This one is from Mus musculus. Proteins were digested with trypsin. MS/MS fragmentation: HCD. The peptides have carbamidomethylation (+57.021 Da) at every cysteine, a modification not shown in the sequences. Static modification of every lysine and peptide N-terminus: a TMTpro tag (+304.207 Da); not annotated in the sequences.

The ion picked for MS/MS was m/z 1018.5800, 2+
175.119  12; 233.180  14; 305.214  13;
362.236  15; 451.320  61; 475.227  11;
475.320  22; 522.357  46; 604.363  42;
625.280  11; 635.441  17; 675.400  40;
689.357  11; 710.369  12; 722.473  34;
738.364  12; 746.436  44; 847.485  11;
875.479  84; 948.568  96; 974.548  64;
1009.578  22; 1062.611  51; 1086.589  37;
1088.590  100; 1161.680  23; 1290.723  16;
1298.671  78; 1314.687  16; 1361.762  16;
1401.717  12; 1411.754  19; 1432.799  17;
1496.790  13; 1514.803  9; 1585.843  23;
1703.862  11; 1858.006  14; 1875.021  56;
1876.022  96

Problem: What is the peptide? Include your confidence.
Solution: GLEAAEVNPESLAK
Reliability: 99%

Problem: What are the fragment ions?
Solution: cleaved tag = 305.214 | b1 = 362.236 | y1 = 451.320 | b2 = 475.320 | y2 = 522.357 | b3 = 604.363 | y3 = 635.441 | b4 = 675.400 | y4 = 722.473 | b5 = 746.436 | a6 = 847.485 | b6 = 875.479 | y6 = 948.568 | b7 = 974.548 | parent-18^2+ = 1009.578 | y7 = 1062.611 | b8 = 1088.590 | y8 = 1161.680 | y9 = 1290.723 | b10 = 1314.687 | y10 = 1361.762 | b11 = 1401.717 | y11 = 1432.799 | b12-18 = 1496.790 | b12 = 1514.803 | b13 = 1585.843

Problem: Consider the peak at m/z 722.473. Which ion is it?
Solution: The peak at m/z 722.473 comes from y4, that is, the last 4 residues (SLAK), charge 1+.